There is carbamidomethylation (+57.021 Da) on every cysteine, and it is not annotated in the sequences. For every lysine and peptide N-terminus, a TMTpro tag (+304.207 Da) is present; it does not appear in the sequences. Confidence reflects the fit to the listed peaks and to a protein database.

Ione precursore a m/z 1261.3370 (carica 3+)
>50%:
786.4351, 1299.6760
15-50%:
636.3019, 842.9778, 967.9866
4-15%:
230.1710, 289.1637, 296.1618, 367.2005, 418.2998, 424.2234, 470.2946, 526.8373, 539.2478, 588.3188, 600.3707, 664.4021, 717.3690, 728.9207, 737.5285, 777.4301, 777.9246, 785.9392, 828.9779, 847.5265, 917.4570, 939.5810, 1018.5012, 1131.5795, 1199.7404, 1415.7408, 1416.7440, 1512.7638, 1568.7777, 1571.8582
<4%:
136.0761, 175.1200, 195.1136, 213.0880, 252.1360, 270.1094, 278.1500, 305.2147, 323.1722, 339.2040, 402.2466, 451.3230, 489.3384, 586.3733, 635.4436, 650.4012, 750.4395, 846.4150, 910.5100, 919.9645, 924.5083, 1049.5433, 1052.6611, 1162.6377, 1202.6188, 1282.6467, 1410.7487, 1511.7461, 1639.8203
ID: KSDLFQEDLYPPTAGPDPALTAEEWLGGR
P(correct): 0.90
PTMs: only the fixed ones
Formula: C159[13C]14H263N37[15N]4O53
Theoretical neutral mass: 3780.9496 Da
Share of listed intensity explained: 77%
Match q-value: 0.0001
Source protein: Coronin-1A (Coro1a, O89053)
Measured neutral mass: 3780.989 Da
Interpreted peaks:
m/z 136.08: imm Y
m/z 175.12: y1
m/z 195.11: int(PP)
m/z 213.09: int(PD)
m/z 270.11: int(GPD)
m/z 278.15: int(PPT-H2O)
m/z 289.16: y3
m/z 296.16: int(PPT)
m/z 305.21: cleaved tag
m/z 367.20: int(PPTA)
m/z 402.25: y4
m/z 424.22: int(PPTAG)
m/z 470.29: b3++
m/z 526.84: b4++
m/z 539.25: int(PTAGPD)
m/z 588.32: y5
m/z 600.37: b5++
m/z 664.40: b6++
m/z 717.37: y6
m/z 728.92: b7++
m/z 737.53: b1
m/z 777.43: b8-H2O++
m/z 777.92: b8-NH3++
m/z 786.44: b8++
m/z 842.98: b9++
m/z 846.42: y7
m/z 917.46: y8
m/z 924.51: b10++
m/z 939.58: b3
m/z 967.99: y19++
m/z 1018.50: y9
m/z 1052.66: b4
m/z 1131.58: y10
m/z 1199.74: b5
m/z 1202.62: y11
m/z 1282.65: y12-NH3
m/z 1299.68: y12
m/z 1511.75: y14
m/z 1568.78: y15
m/z 1571.86: b8
m/z 1639.82: y16

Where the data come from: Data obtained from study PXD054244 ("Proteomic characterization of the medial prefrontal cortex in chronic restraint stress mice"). The biological material was derived from Mus musculus. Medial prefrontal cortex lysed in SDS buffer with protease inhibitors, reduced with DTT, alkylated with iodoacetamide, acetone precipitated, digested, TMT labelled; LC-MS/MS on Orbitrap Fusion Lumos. Experimental condition: material: medial prefrontal cortex. Enzyme used for proteolysis: trypsin. Tandem mass spectra were obtained on Orbitrap Fusion Lumos.